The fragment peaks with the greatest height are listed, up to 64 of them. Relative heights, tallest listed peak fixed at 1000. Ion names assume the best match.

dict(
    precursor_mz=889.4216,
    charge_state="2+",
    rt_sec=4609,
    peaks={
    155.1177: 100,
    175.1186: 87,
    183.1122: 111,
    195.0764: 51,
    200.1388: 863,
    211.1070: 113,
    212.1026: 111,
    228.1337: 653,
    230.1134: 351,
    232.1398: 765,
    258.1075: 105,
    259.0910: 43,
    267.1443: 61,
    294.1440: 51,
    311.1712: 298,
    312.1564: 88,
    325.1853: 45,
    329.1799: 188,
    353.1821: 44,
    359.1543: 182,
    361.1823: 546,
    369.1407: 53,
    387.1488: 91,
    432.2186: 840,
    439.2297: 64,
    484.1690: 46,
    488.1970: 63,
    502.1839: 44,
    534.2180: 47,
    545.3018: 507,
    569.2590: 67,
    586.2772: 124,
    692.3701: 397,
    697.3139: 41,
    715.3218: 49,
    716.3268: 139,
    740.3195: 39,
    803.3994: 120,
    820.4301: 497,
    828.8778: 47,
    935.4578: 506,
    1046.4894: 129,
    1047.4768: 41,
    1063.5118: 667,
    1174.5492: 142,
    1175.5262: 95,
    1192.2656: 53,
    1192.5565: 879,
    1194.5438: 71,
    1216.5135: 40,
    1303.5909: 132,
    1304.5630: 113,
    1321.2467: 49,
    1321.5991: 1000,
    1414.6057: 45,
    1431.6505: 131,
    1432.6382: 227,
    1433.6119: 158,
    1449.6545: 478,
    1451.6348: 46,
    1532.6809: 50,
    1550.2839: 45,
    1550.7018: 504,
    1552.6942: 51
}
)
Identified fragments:
m/z 175.1186: y(1)
m/z 232.1398: y(2)
m/z 361.1823: y(3)
m/z 432.2186: y(4)
m/z 545.3018: y(5)
m/z 692.3701: y(6)
m/z 820.4301: y(7)
m/z 935.4578: y(8)
m/z 1063.5118: y(9)
m/z 1192.5565: y(10)
m/z 1321.5991: y(11)
m/z 1449.6545: y(12)
m/z 1550.7018: y(13)
m/z 228.1337: b(2)
m/z 329.1799: b(3)
m/z 586.2772: b(5)
m/z 715.3218: b(6)
m/z 803.3994: y(7)-NH3
m/z 1046.4894: y(9)-NH3
m/z 1174.5492: y(10)-H2O
m/z 1175.5262: y(10)-NH3
m/z 1303.5909: y(11)-H2O
m/z 1304.5630: y(11)-NH3
m/z 1431.6505: y(12)-H2O
m/z 1432.6382: y(12)-NH3
m/z 716.3268: y(12)-H2O++
m/z 1532.6809: y(13)-H2O
m/z 211.1070: b(2)-NH3
m/z 311.1712: b(3)-H2O
m/z 312.1564: b(3)-NH3
m/z 439.2297: b(4)-H2O
m/z 569.2590: b(5)-NH3
m/z 697.3139: b(6)-H2O
m/z 1216.5135: b(10)-NH3
m/z 200.1388: a(2)
m/z 212.1026: internal TQ-H2O
m/z 230.1134: internal TQ
m/z 258.1075: internal QE
m/z 259.0910: internal EE
m/z 359.1543: internal TQE
m/z 369.1407: internal QEE-H2O
m/z 387.1488: internal QEE
m/z 488.1970: internal TQEE
Candidate: NLTQEEQDQFLAEGR
Match probability: 0.99
Mods: none
Chemical formula: C74H116N22O29
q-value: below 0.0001
Order taken from the database: N1-L2

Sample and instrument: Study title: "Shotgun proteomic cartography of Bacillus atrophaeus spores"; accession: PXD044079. Taxon: Bacillus atrophaeus ATCC 9372. Conditions of this sample: strain: ATCC 9372; material: spores; extract: SDS-PAGE single band, trypsin digest. Peptides were generated by digestion with trypsin. What were the spectra measured on? Q Exactive HF.